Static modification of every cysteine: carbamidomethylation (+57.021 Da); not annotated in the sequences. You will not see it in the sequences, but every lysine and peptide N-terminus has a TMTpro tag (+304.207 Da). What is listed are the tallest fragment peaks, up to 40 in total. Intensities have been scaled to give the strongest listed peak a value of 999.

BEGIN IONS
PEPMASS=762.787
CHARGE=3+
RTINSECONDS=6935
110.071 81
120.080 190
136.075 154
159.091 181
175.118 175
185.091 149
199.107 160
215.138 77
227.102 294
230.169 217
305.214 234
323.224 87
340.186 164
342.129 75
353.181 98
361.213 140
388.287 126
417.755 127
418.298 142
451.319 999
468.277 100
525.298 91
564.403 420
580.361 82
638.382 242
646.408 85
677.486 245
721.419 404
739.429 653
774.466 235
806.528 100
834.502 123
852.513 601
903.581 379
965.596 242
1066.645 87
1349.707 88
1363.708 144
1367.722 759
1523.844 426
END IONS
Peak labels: 451.319 [y1]; 564.403 [y2]; 677.486 [y3]; 806.528 [y4]; 903.581 [y5]; 774.466 [y11²⁺]; 468.277 [b1]; 525.298 [b2]; 638.382 [b3]; 739.429 [b4]; 852.513 [b5]; 965.596 [b6]; 1066.645 [b7]; 721.419 [b4-H2O]; 834.502 [b5-H2O]; 199.107 [int PE-CO]; 215.138 [int LT]; 227.102 [int PE]; 340.186 [int PEL]; 342.129 [int DPE]; 136.075 [immonium Y]; 305.214 [cleaved tag]
Leading candidate: YGLTLLTTTDPELIK [firm, 99%]
Modified residues: only the fixed ones
Elemental formula: C93[13C]14H178N18[15N]4O31
Share of listed intensity explained: 65%
Source protein: Mitotic spindle assembly checkpoint protein MAD2A (Mad2l1, Q9Z1B5)
Protein's organism: Mus musculus
Observed mass: 2285.339 Da
Residues whose order the peaks leave open: T8-D10

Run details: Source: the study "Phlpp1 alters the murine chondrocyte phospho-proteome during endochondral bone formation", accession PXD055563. Species: Mus musculus. Sample conditions: material: chondrocytes; extract: total protein (unenriched); fraction: 02. The proteins were cleaved with trypsin. The experiment used Orbitrap Fusion Lumos as its mass spectrometer.